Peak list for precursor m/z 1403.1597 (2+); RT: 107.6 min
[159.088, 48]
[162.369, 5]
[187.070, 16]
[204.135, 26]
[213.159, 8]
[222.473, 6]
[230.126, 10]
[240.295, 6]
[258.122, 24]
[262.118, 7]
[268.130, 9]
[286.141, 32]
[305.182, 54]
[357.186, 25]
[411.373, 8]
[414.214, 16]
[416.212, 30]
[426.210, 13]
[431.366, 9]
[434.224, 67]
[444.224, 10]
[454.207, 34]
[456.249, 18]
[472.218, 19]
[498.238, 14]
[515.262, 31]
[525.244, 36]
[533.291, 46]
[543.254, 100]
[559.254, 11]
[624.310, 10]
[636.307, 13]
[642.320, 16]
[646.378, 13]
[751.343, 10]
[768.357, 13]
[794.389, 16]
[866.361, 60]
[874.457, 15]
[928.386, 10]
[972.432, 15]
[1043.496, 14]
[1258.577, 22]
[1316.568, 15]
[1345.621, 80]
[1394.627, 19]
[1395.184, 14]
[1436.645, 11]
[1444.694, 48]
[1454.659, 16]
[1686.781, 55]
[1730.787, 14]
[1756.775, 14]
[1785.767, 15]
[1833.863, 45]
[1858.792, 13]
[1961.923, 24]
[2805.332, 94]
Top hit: unidentified
Measured neutral mass: 2804.305 Da

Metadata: Conditions of this sample: organism: Cuerna striata; material: spermatostyles (pooled from several males); extract: SDS-PAGE gel slice, in-gel tryptic digest; fraction: gel slice 4. The proteins underwent trypsin digestion. The measurements were made on Orbitrap Fusion Lumos.